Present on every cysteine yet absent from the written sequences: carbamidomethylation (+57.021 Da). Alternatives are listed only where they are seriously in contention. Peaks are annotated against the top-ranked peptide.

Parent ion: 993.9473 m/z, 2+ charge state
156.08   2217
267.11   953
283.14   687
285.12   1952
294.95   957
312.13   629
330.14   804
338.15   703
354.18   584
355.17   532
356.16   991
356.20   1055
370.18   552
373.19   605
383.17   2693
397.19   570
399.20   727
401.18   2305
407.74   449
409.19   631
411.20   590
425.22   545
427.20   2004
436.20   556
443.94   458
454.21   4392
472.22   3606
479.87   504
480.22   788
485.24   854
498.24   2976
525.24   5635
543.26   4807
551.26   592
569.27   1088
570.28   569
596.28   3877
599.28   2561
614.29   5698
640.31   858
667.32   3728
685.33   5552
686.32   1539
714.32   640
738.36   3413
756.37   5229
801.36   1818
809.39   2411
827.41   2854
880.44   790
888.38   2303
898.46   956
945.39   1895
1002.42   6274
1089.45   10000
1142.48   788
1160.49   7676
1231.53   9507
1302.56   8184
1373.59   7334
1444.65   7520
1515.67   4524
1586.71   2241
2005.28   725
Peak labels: y1 +H 156.08; y2 +E 285.12; y4 +SI 485.24; y5 +N 599.28; y6 +D 714.32; y8 +SS 888.38; y9 +G 945.39; y10 +G 1002.42; y11 +S 1089.45; y12 +A 1160.49; y13 +A 1231.53; y14 +A 1302.56; y15 +A 1373.59; y16 +A 1444.65; y17 +A 1515.67; y18 +A 1586.71; b5 330.14; b6 +A 401.18; b7 +A 472.22; b8 +A 543.26; b9 +A 614.29; b10 +A 685.33; b11 +A 756.37; b12 +A 827.41; b13 +A 898.46; y2-H2O 267.11; y12-H2O 1142.48; b5-H2O 312.13; b6-H2O 383.17; b7-H2O 454.21; b8-H2O 525.24; b9-H2O 596.28; b10-H2O 667.32; b11-H2O 738.36; b12-H2O 809.39; b13-H2O 880.44
Likeliest peptide: GGGSAAAAAAAAASGGSSDNSIEH
Probability: 99%
Modified residues: none
Calculated monoisotopic mass: 1985.8675 Da
Share of listed intensity explained: 85%
Protein's organism: Homo sapiens
Observed mass: 1985.880 Da
Order not fixed by the main ion series: G1-A5, S21-I22

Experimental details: The sample was sourced from Homo sapiens. Fragmentation was carried out by HCD.